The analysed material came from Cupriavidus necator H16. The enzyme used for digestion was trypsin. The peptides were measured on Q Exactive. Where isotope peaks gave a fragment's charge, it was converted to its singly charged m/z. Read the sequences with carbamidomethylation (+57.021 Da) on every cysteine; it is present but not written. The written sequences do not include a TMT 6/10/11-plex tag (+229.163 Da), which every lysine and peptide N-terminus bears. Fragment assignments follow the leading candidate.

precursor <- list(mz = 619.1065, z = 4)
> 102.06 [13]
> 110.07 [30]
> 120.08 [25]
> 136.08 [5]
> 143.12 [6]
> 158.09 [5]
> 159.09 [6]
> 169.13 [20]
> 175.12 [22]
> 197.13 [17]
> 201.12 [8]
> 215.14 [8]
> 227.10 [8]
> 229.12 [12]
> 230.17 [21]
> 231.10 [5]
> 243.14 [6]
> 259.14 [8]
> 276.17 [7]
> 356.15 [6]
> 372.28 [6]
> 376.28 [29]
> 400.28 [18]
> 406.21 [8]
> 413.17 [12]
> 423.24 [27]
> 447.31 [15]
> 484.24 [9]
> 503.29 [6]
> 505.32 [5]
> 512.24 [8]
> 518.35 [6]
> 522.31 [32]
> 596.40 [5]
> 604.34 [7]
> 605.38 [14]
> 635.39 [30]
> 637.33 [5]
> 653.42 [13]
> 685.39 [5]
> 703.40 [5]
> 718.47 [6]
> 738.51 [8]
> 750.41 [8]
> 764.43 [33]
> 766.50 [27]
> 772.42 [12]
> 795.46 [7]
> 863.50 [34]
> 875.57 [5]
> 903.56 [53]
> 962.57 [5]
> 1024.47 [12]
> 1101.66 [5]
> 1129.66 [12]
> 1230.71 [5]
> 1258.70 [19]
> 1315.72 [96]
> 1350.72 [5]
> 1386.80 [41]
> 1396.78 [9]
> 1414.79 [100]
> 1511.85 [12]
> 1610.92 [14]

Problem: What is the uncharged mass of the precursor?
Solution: From (m/z − 1.00728) × 4 we get 2472.397 Da.

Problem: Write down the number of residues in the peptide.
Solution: It contains 21 residues.

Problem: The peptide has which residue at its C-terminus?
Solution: R = arginine.

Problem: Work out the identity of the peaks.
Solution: 102.06 = E immonium; 110.07 = H immonium; 120.08 = F immonium; 158.09 = y1-NH3; 169.13 = internal PV-CO; 175.12 = y1; 197.13 = internal PV; 201.12 = internal VE-CO; 215.14 = internal EI-CO; 227.10 = internal PE; 229.12 = internal VE; 230.17 = whole tag; 243.14 = internal EI; 259.14 = y2-NH3; 276.17 = y2; 356.15 = internal PEE; 372.28 = a2; 400.28 = b2; 406.21 = y3-NH3; 413.17 = internal PEEG; 423.24 = y3; 512.24 = internal PEEGV; 522.31 = y4; 596.40 = b4; 635.39 = y5; 653.42 = b5; 738.51 = a6; 764.43 = y6; 766.50 = b6; 863.50 = y7; 875.57 = a7; 903.56 = b7; 962.57 = y8; 1101.66 = a9; 1129.66 = b9; 1230.71 = a10; 1258.70 = b10; 1315.72 = b11; 1386.80 = a12; 1396.78 = b12-H2O; 1414.79 = b12; 1511.85 = b13; 1610.92 = b14

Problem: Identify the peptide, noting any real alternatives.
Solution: GIPVGIHPEEGVPVVEIVFTR
ID confidence: confident
Not ruled out: -

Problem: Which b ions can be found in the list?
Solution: b2, b4, b5, b6, b7, b9, b10, b11, b12, b13 and b14.